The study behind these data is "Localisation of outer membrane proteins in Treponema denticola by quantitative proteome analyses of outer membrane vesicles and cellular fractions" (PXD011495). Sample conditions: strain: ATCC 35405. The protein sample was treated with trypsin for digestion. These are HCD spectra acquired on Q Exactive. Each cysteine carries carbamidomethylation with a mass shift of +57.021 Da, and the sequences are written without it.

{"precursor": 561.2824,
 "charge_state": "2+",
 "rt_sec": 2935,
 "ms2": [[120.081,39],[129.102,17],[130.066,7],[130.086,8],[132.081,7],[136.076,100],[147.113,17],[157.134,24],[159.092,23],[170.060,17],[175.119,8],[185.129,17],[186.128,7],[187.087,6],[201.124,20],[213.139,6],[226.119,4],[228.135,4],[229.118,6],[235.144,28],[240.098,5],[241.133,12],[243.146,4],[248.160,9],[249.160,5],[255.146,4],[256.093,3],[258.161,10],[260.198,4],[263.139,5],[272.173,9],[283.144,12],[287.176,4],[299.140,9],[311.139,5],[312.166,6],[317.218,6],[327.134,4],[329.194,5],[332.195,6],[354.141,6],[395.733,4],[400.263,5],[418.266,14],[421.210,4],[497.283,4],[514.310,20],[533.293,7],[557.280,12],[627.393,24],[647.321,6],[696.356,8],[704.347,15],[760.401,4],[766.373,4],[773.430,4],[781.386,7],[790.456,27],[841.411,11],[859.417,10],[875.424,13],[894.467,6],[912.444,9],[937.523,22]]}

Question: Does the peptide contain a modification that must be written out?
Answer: No, there is none to report.

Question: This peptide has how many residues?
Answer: Length: 9 residues.

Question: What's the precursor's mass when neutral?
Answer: The m/z less the proton mass (1.00728), all multiplied by 2, is 1120.550 Da.

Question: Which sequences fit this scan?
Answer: {"VYYYDTGLK": "very strong"}

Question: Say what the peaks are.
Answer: 147.113 y1; 260.198 y2; 317.218 y3; 418.266 y4; 533.293 y5; 696.356 y6; 859.417 y7; 263.139 b2; 129.102 y1-18; 130.086 y1-17; 201.124 y4-17^2; 841.411 y7-18; 421.210 y7-18^2; 235.144 a2; 136.076 imm(Y)
Looks chimeric with: ALFYINKPR [z=2] - 175.119 y1; 185.129 b2; 272.173 y2; 332.195 b3; 514.310 y4; 627.393 y5; 790.456 y6; 937.523 y7